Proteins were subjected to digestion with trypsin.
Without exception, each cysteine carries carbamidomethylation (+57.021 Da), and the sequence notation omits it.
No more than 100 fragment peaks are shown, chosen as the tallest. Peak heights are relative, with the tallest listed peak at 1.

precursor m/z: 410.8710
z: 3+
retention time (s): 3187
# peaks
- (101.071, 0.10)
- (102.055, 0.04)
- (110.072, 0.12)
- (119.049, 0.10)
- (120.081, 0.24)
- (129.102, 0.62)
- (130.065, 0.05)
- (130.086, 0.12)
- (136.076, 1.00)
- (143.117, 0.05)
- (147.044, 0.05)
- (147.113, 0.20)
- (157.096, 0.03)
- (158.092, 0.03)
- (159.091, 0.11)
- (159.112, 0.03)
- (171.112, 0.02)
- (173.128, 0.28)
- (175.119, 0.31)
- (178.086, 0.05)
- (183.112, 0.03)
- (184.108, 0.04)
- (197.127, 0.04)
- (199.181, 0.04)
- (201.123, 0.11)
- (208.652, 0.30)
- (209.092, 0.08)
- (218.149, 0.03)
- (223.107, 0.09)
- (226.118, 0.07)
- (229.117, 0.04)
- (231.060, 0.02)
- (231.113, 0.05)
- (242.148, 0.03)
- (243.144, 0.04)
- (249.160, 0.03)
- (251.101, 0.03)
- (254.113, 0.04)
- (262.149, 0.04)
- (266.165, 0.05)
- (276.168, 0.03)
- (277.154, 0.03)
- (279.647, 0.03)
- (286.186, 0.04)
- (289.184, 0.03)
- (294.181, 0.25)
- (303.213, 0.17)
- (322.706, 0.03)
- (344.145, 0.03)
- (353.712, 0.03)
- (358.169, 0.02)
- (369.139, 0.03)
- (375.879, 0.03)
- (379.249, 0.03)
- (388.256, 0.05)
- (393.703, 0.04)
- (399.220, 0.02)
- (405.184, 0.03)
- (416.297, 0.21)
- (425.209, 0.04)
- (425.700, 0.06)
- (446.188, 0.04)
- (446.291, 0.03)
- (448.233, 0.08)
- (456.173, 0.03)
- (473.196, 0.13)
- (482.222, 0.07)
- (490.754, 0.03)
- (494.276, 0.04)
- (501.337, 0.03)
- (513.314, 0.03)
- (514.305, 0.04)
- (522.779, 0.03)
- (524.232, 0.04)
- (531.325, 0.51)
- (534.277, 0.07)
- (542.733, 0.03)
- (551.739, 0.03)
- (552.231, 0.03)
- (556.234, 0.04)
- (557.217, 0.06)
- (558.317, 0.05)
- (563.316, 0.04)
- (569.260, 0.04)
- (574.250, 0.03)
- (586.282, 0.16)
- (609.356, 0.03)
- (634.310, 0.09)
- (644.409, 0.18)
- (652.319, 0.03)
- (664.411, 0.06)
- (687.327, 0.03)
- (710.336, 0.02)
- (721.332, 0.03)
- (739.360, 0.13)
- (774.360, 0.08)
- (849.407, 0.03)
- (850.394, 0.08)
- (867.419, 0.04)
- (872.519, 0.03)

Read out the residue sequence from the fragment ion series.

Given a precursor m/z of 410.8710 and a charge of 3+, the neutral mass equals 1229.591 Da.

Series: y; read from: C-terminus; start: water plus a proton (19.018):
y1 147.113: +128.095 = K
y2 294.181: +147.068 = F
y4 524.232: +230.051 = possibly D + D
y5 652.319: +128.087 = K
y6 739.360: +87.041 = S
y7 867.419: +128.059 = Q
Taking the last y ion from MH+ leaves 363.18 = a gap of unknown composition

These singly charged ions give only part of the sequence: [363.18 Da]QSK[230.051 Da]FK.

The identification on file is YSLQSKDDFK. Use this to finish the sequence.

- YSL: calculated 363.179, observed 363.18
- DD: calculated 230.054, observed 230.051
The peptide's calculated mass is 1229.593 Da.

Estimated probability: 99%
Annotated peaks: immonium Q (101.071) | immonium F (120.081) | y1-H2O (129.102) | y1-NH3 (130.086) | immonium Y (136.076) | y1 (147.113) | a2 (223.107) | b2 (251.101) | y2-H2O (276.168) | y2-NH3 (277.154) | y2 (294.181) | y7-H2O^2 (425.209) | y7-NH3^2 (425.700) | int. SKDD (446.188) | y8^2 (490.754) | y4 (524.232) | y9^2 (534.277) | y5-H2O (634.310) | y5 (652.319) | y6 (739.360) | y7-H2O (849.407) | y7-NH3 (850.394) | y7 (867.419)